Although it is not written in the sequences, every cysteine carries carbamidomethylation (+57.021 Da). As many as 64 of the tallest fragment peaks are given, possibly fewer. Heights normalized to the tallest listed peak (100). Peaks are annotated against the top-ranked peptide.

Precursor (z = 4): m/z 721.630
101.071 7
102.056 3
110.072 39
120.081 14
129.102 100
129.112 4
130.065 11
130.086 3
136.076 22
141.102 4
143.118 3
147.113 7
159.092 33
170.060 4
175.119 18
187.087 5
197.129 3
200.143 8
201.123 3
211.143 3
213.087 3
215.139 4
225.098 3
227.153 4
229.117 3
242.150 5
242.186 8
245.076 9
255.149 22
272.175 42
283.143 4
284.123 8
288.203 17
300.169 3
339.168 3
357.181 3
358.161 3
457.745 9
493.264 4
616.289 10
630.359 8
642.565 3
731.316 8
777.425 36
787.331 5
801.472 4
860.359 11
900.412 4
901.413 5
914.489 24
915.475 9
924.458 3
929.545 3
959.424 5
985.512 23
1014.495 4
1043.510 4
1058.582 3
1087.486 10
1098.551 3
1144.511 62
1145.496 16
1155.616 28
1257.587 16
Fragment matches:
- 175.12: y1
- 288.20: y2
- 630.36: y5
- 777.43: y6
- 914.49: y7
- 457.75: y7^2
- 985.51: y8
- 493.26: y8^2
- 1155.62: y10
- 242.19: b2
- 300.17: b5^2
- 915.48: y16-NH3^2
- 242.15: int(GLA)
- 358.16: int(EDL)
- 102.06: immonium E
- 110.07: immonium H
- 120.08: immonium F
- 129.11: immonium R
- 136.08: immonium Y
Best hit: LKEDLLSHTTAELNYGLAHFVNEIR
Certainty: 90%
Other possibilities: none in contention
Molecular formula: C129H203N35O40
Taxon: Homo sapiens
Precursor neutral mass: 2882.491 Da
Stretches of unproven order: L1-K2, E3-L5, L6-Y15, G16-L17, V21-E23

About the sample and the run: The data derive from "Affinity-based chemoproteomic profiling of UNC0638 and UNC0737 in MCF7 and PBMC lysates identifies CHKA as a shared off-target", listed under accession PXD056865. Species sampled: Homo sapiens. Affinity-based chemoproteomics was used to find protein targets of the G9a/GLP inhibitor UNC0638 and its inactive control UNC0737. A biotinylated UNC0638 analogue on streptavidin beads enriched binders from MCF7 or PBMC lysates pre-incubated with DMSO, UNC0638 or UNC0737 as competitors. Experimental condition: strain: MCF7; material: whole cell lysate; extract: affinity pull-down on immobilised UNC0965 (biotinylated UNC0638). Peptides were produced with trypsin as the protease. For these measurements the instrument was Q Exactive. Charge deconvolution was applied to those fragments whose charge was readable.